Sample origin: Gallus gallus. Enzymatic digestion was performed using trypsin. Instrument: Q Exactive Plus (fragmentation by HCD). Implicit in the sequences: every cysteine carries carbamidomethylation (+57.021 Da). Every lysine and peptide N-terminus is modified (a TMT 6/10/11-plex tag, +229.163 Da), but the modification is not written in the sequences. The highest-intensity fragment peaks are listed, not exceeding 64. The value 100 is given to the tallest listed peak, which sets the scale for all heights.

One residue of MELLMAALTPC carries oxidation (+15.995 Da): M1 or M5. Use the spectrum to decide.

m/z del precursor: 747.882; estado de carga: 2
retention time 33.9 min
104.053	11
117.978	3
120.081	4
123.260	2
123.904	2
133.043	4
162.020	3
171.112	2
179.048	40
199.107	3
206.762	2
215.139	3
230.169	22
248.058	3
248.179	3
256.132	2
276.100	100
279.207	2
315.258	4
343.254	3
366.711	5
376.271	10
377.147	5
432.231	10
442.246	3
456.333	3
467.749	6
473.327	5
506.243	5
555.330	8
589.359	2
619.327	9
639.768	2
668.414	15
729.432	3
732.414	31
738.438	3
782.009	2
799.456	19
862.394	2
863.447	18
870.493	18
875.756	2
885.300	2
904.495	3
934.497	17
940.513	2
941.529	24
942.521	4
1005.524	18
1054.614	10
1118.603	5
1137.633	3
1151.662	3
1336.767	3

Judged by b2+ at 506.243, b3+ at 619.327 and b4+ at 732.414, the fit is to M1 and not to M5. M1 bears the modification, and the peptide is M(ox)ELLMAALTPC.

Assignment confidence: confident, 99%
Assignments: 179.048 -> y1+ | 276.100 -> y2+ | 377.147 -> y3+ | 506.243 -> b2+ | 619.327 -> b3+ | 732.414 -> b4+ | 863.447 -> b5+ | 934.497 -> b6+ | 1005.524 -> b7+ | 1118.603 -> b8+ | 442.246 -> b2-CH4SO+ | 555.330 -> b3-CH4SO+ | 668.414 -> b4-CH4SO+ | 799.456 -> b5-CH4SO+ | 870.493 -> b6-CH4SO+ | 941.529 -> b7-CH4SO+ | 1054.614 -> b8-CH4SO+ | 171.112 -> TP-CO internal | 199.107 -> TP internal | 215.139 -> LT internal | 104.053 -> imm M | 133.043 -> imm C(cam) | 230.169 -> whole tag